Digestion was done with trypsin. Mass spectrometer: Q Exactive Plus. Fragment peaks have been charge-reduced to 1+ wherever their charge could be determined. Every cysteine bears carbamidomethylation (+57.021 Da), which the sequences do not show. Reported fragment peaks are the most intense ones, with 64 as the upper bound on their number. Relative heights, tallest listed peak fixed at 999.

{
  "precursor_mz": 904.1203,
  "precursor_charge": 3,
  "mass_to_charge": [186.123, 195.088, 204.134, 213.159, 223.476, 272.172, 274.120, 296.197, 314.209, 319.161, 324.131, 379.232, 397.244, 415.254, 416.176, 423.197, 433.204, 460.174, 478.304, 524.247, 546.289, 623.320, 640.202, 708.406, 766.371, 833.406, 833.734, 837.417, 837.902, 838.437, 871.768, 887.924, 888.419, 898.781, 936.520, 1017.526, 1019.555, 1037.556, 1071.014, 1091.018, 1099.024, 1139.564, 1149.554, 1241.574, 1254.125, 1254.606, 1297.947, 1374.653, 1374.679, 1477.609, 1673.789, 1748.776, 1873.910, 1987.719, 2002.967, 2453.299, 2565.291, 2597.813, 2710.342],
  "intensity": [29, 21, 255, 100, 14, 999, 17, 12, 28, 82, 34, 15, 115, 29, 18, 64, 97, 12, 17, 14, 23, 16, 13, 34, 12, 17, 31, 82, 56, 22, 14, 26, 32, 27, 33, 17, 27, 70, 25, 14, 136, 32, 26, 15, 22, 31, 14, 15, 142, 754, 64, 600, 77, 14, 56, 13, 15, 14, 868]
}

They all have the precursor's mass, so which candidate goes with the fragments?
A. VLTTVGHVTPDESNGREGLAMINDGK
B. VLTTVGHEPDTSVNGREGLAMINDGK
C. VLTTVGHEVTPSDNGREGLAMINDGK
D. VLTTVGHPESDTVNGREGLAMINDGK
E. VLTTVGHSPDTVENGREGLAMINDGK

Answer: C

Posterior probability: 99%
Ions assigned:
- 204.13: y2
- 319.16: y3
- 433.20: y4
- 546.29: y5
- 1374.68: y13
- 1673.79: y16
- 887.92: y17²⁺
- 1873.91: y18
- 2002.97: y19
- 1099.02: y21²⁺
- 833.41: y24³⁺
- 213.16: b2
- 314.21: b3
- 415.25: b4
- 708.41: b7
- 936.52: b9
- 1037.56: b10
- 1017.53: b20²⁺
- 1139.56: b22²⁺
- 1254.13: b24²⁺
- 186.12: y2-H2O
- 416.18: y4-NH3
- 296.20: b3-H2O
- 397.24: b4-H2O
- 1019.56: b10-H2O
- 888.42: b17-NH3²⁺
- 2710.34: p
- 324.13: int GHE
- 423.20: int VGHE
- 833.73: y24³⁺ 13C